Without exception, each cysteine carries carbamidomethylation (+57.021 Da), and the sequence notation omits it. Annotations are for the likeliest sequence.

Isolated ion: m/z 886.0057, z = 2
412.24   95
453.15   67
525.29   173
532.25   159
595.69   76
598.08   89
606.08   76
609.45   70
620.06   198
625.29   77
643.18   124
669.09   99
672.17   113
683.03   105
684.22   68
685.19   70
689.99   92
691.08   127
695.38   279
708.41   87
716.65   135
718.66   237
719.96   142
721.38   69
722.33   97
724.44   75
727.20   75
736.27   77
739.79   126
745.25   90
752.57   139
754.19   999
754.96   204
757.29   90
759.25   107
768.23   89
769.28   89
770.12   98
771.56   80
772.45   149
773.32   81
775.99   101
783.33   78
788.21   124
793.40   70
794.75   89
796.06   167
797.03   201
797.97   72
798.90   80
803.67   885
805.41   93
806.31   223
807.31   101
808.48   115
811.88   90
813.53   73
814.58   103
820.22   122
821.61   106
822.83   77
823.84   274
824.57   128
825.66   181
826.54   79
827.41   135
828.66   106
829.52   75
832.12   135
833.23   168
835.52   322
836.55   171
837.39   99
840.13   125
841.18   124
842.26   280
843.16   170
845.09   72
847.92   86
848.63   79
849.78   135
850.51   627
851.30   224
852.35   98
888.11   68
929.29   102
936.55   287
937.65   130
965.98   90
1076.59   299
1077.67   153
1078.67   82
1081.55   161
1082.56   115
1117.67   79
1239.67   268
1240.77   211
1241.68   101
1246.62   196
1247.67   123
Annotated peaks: 835.52 is b8+; 1076.59 is b10+; 936.55 is y8+; 695.38 is y6+; 1239.67 is b11+; 1240.77 is b11+ isotope; 1246.62 is y11+; 525.29 is b5+; 836.55 is b8+ isotope; 532.25 is y5+; 1077.67 is b10+ isotope; 937.65 is y8+ isotope; 1247.67 is y11+ isotope; 412.24 is b4+; 805.41 is y7-H2O+; 708.41 is a7+
Rank 1: IAVQLPNVLQYPVAVF
Confidence in the match: 90%
Alternatives: -
PTMs: none
Formula: C86H135N19O21
Monoisotopic mass: 1770.0080 Da
Precursor mass error: -6.3 ppm
Backbone bonds with an ion: 5 of 15
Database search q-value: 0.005
Source protein: Long-chain-fatty-acid--CoA ligase (fadD-I, Q88EB7)
Location: 78-93
Taxon: Pseudomonas putida
Order not shown by the fragments: I1-Q4, P6-V8, L9-Q10, P12-F16

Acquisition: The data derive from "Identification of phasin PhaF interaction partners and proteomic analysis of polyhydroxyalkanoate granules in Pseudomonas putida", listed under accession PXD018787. The analysed material came from Pseudomonas putida KT2440. Sample conditions: strain: KT2440; material: PHA granules; medium: M63 nitrogen-limited minimal medium with 15 mM sodium octanoate; time: 24 hours; extract: sucrose gradient granule isolation. Digestion enzyme: trypsin. Instrument: LTQ Orbitrap Velos, CID. Fragments were measured at unit resolution, so match them within 0.5 m/z.